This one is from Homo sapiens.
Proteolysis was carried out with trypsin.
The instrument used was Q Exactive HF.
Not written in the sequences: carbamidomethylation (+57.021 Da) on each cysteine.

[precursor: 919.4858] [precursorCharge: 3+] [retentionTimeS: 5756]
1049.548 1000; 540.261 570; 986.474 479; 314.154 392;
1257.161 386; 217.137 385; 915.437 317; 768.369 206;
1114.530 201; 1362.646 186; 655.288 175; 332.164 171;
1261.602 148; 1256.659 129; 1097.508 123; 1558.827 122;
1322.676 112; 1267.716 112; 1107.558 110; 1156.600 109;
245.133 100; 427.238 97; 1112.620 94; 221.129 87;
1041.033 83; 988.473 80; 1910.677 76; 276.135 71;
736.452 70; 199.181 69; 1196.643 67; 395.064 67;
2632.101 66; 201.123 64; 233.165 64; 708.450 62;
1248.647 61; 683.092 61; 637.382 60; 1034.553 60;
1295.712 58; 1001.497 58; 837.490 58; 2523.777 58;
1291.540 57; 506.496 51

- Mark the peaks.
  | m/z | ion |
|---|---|
| 540.261 | y4 |
| 655.288 | y5 +D |
| 768.369 | y6 +I |
| 915.437 | y7 +F |
| 986.474 | y8 +A |
| 1114.530 | y9 +Q |
| 1261.602 | y10 +F |
| 1362.646 | y11 +T |
| 1049.548 | y18²⁺ |
| 1156.600 | y20²⁺ +VD |
| 1256.659 | y22²⁺ +SI |
| 245.133 | b2 +IM |
| 332.164 | b3 +S |
| 1196.643 | b11 |
| 1295.712 | b12 +V |
| 1097.508 | y9-NH3 |
| 1041.033 | y18-NH3²⁺ |
| 314.154 | b3-H2O |
| 427.238 | b4-H2O |
| 217.137 | a2 |
| 1267.716 | a12 |
| 201.123 | internal SI |
| 276.135 | internal FQ |

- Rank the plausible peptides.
    IMSIVDPNRLGVVTFQAFIDFMSR	0.99

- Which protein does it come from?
  Alpha-actinin-1 (ACTN1, P12814), residues 795 to 818.

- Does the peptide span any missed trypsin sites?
  The count is 1, after R9.

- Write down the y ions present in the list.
  y4, y5, y6, y7, y8, y9, y10, y11, y18, y20 and y22.